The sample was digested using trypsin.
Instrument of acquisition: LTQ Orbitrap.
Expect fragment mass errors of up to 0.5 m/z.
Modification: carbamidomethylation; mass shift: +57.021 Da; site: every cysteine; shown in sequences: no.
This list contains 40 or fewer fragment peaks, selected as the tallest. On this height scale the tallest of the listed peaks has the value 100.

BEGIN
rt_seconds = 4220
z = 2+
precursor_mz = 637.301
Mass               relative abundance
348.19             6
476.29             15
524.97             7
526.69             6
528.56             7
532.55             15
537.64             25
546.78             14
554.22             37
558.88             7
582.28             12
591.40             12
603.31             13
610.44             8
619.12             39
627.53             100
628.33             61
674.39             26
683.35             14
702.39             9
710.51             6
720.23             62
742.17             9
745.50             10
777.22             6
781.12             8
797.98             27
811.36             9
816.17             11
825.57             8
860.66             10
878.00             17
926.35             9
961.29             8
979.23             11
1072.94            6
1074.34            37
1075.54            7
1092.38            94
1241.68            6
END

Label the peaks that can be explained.
554.22 → y5
683.35 → y6 +E
926.35 → y8 +QD
348.19 → b3 +SLF
476.29 → b4 +Q
591.40 → b5 +D
720.23 → b6 +E
777.22 → b7 +G
979.23 → b9 +TT
1092.38 → b10 +L
702.39 → b6-H2O
961.29 → b9-H2O
1074.34 → b10-H2O

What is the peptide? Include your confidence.
SLFQDEGTTLY
Confidence: high, 99%
Also possible: none in contention

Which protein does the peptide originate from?
Pyriform spidroin 1A variant 1 (PySp1A1, A0A8X6UPQ1), residues 26 to 36.